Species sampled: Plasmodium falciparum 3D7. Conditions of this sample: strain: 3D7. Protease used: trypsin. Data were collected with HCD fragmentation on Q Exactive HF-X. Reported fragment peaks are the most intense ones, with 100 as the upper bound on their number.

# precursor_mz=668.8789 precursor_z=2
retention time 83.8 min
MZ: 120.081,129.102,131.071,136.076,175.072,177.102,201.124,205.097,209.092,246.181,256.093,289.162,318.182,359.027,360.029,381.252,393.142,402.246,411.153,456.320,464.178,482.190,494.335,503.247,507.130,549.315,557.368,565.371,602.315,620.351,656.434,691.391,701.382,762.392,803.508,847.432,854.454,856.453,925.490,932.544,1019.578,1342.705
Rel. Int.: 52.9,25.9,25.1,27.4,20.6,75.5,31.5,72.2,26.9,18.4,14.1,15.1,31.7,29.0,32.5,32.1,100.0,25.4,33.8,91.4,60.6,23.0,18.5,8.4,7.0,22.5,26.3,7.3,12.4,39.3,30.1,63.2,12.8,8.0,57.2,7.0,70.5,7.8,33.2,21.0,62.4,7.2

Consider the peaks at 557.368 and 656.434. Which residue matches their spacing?
They sit 99.066 apart, and that matches valine (V) (residue mass 99.068).

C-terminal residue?
Residue: lysine (K).

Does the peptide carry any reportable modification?
No reportable modification.

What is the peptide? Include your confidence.
GFLSEFVTPIVK, probability 99%

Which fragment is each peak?
- 246.181: y2 +VK
- 456.320: y4 +PI
- 557.368: y5 +T
- 656.434: y6 +V
- 803.508: y7 +F
- 932.544: y8 +E
- 1019.578: y9 +S
- 205.097: b2 +GF
- 318.182: b3 +L
- 129.102: y1-H2O
- 762.392: b7-H2O
- 177.102: a2
- 120.081: immonium F